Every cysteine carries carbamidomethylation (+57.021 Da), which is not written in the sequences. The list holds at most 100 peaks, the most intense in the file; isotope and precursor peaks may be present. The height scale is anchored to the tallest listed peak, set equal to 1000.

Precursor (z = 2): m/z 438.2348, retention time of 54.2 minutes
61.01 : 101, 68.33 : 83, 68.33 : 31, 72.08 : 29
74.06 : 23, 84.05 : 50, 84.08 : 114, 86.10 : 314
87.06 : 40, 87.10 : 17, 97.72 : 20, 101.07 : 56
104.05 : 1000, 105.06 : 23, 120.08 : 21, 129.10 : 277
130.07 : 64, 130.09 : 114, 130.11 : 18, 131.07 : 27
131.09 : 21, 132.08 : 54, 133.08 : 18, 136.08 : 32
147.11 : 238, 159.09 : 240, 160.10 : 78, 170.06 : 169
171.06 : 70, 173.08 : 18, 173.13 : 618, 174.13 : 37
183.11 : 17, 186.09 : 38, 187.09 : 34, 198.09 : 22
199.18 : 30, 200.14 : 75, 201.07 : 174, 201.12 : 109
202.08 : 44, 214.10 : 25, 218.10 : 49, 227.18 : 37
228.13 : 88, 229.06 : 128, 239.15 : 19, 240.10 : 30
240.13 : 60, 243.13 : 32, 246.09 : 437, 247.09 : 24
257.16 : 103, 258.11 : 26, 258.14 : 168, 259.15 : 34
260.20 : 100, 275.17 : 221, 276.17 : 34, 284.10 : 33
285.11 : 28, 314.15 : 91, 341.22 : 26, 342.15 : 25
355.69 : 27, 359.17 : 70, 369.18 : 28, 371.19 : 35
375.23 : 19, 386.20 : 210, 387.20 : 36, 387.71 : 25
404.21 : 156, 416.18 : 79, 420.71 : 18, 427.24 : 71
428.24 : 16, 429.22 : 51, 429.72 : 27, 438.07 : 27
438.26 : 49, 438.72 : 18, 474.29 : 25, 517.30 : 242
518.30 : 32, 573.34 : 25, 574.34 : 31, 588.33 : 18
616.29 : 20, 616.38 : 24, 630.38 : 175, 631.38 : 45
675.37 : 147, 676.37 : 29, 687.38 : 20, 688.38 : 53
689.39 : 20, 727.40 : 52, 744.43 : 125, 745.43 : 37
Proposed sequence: MNIIEQK
Est. probability: 99%
Elemental formula: C37H66N10O12S
Explained intensity: 59%
Bonds covered: 6 of 6
Residues whose order the peaks leave open: none
Labelled peaks:
- immonium E-H2O, 84.05
- immonium K-NH3, 84.08
- immonium L/I, 86.10
- immonium N, 87.06
- immonium L/I 13C, 87.10
- immonium Q, 101.07
- immonium M, 104.05
- immonium M 13C, 105.06
- y1-H2O, 129.10
- y1-NH3, 130.09
- y1-H2O 13C, 130.11
- y1-NH3 13C, 131.09
- y1, 147.11
- internal II-CO, 199.18
- internal NI-CO, 200.14
- a2, 218.10
- internal II, 227.18
- internal NI, 228.13
- b2-NH3, 229.06
- internal EQ-H2O, 240.10
- internal IE, 243.13
- b2, 246.09
- b2 13C, 247.09
- y2-H2O, 257.16
- internal EQ, 258.11
- y2-NH3, 258.14
- y2-NH3 13C, 259.15
- y2, 275.17
- y2 13C, 276.17
- internal NII, 341.22
- b3-NH3, 342.15
- b3, 359.17
- internal IEQ, 371.19
- y3-H2O, 386.20
- y3, 404.21
- y4, 517.30
- y4 13C, 518.30
- y5, 630.38
- y5 13C, 631.38
- y6-NH3, 727.40
- y6, 744.43
- y6 13C, 745.43
Apparently also in the isolation window: SLSNVDIK, charge 2, m/z 438.25; its peaks: b2 201.12, y2 260.20, y3 375.23, y4 474.29, y5 588.33, b6 616.29, y6 675.37

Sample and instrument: The sample material stems from Staphylococcus aureus. The study examines how the atypical small RNA RsaC of Staphylococcus aureus controls the oxidative stress response, manganese import and nutritional immunity. Label-free proteomics compared cytoplasmic proteins of tested strains grown for 6 h in BHI or in manganese-depleted (chelex-treated) BHI with or without added MnCl2. Conditions of this sample: material: cytoplasmic proteins; method: label-free nanoLC-MS/MS. Protease: trypsin.